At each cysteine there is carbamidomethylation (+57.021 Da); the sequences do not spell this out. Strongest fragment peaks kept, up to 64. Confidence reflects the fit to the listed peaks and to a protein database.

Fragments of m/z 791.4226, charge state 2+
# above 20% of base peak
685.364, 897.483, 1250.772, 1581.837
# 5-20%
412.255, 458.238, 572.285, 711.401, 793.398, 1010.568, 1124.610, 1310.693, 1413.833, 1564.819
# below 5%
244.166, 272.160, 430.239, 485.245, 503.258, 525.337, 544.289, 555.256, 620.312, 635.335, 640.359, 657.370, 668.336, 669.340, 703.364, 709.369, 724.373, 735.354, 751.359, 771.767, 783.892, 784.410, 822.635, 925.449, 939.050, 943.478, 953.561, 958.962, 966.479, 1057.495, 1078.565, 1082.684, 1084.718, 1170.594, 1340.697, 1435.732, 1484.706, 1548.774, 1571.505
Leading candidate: K(lac)AWNIWADIPAPK (favoured)
Neutral mass: 1580.831 Da
Identified fragments: y2 = 244.17, b2 = 272.16, y4 = 412.26, a3 = 430.24, b3 = 458.24, y5 = 525.34, a4 = 544.29, b4-NH3 = 555.26, b4 = 572.29, y6 = 640.36, a5 = 657.37, b5-NH3 = 668.34, b5 = 685.36, b12-H2O²⁺ = 709.37, y7 = 711.40, y8 = 897.48, b7-NH3 = 925.45, y9 = 1010.57, b8 = 1057.50, y10 = 1124.61, b9 = 1170.59, y11 = 1310.69, b12 = 1435.73, prec = 1581.84

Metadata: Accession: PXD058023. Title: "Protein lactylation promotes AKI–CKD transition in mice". The biological source of the sample is Mus musculus. Conditions of this sample: material: kidney. Cleavage enzyme: trypsin. MS instrument: timsTOF Pro. Processing: isotope clusters collapsed and converted to charge 1; other peaks left as measured.